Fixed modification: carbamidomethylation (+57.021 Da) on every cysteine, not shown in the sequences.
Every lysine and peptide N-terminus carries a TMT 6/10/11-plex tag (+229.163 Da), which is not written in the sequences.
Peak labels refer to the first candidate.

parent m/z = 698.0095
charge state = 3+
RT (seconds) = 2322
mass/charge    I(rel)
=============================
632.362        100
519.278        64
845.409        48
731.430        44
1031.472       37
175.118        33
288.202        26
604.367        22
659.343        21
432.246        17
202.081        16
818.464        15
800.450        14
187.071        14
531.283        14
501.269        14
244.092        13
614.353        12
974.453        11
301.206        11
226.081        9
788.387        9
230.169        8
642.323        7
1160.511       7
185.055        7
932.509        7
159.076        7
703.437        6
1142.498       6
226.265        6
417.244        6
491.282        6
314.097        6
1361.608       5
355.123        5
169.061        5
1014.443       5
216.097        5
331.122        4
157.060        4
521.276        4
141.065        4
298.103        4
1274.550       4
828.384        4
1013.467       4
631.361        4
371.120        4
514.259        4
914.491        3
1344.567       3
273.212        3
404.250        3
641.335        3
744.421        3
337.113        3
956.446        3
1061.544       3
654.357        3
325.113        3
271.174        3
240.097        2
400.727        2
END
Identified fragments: 175.118: y1; 288.202: y2; 417.244: y3; 531.283: y4; 659.343: y5; 788.387: y6; 845.409: y7; 974.453: y8; 1031.472: y9; 1160.511: y10; 1274.550: y11; 301.206: b1; 432.246: b2; 519.278: b3; 632.362: b4; 731.430: b5; 818.464: b6; 932.509: b7; 1061.544: b8; 271.174: y2-NH3; 514.259: y4-NH3; 641.335: y5-H2O; 642.323: y5-NH3; 828.384: y7-NH3; 956.446: y8-H2O; 1013.467: y9-H2O; 1014.443: y9-NH3; 1142.498: y10-H2O; 1344.567: y12-NH3; 501.269: b3-H2O; 614.353: b4-H2O; 800.450: b6-H2O; 914.491: b7-H2O; 273.212: a1; 404.250: a2; 491.282: a3; 604.367: a4; 703.437: a5; 159.076: EG-CO internal; 169.061: EG-H2O internal; 187.071: EG internal; 202.081: SN internal; 216.097: NE-CO internal; 226.081: NE-H2O internal; 244.092: NE internal; 331.122: SNE internal; 230.169: whole tag
Candidates:
- AMSLVSNEGEGEQNEIR, 99%
PTMs: only the fixed ones | Monoisotopic mass: 2091.0105 Da | Precursor mass error: -1.8 ppm | Share of listed intensity explained: 91% | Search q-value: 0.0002 | Observed mass: 2091.007 Da | Residues whose order the peaks leave open: none

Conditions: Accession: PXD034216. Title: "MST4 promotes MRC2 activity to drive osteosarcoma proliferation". The sample is from Homo sapiens. Proteolytic enzyme: trypsin. Note that the data were acquired on Orbitrap Fusion with HCD fragmentation.